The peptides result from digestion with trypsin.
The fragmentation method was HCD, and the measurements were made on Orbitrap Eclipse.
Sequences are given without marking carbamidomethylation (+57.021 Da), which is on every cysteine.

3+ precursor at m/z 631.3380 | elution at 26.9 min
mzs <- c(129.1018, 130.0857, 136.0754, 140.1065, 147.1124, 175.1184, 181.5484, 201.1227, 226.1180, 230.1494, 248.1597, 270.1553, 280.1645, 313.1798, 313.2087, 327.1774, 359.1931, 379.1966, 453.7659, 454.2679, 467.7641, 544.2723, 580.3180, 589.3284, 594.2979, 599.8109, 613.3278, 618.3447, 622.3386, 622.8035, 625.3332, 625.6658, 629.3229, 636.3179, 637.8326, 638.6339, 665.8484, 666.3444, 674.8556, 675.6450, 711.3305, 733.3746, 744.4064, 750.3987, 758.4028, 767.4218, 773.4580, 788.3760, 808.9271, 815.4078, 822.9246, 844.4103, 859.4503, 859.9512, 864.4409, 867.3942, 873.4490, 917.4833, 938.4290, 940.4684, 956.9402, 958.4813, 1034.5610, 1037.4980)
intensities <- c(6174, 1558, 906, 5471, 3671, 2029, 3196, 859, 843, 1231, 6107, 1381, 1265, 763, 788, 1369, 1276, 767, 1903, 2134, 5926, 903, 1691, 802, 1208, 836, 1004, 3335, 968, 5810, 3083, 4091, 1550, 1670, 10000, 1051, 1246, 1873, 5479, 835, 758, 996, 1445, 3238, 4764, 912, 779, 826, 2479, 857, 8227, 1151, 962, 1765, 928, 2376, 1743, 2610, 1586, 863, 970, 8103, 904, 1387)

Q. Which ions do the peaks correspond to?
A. y1 +K (147.1124) | y2 +T (248.1597) | y5 +GK[+56.0262]E (618.3447) | y6 +D (733.3746) | y8 +PQ (958.4813) | b2 +RR (313.2087) | b4++ +PE (270.1553) | b5++ +N (327.1774) | b6 +P (750.3987) | b7++ +K[+56.0262] (467.7641) | b9++ +PQ (580.3180) | b10++ +D (637.8326) | b11++ +G (666.3444) | b12++ +K[+56.0262] (758.4028) | b13++ +E (822.9246) | b14++ +T (873.4490) | y1-H2O (129.1018) | y1-NH3 (130.0857) | y2-H2O (230.1494) | y3-H2O (359.1931) | y7-NH3 (844.4103) | y8-H2O (940.4684) | y14-H2O++ (859.4503) | b5-NH3 (636.3179) | b10-NH3++ (629.3229) | b14-H2O++ (864.4409) | prec-H2O+++ (625.3332) | prec-NH3+++ (625.6658) | PQ internal (226.1180) | PQDGK[+56.0262]E internal (711.3305) | y14-H2O++ isotope (859.9512)

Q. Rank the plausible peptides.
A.
  RRPENPK[+56.0262]PQDGK[+56.0262]ETK - good

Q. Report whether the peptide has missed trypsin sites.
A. 1, on the C-terminal side of R1.

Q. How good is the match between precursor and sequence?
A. m/z (calc) = 631.3377; error = +0.5 ppm.

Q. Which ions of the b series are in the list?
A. b2, b4, b5, b6, b7, b9, b10, b11, b12, b13 and b14.

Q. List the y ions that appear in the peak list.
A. y1, y2, y5, y6 and y8.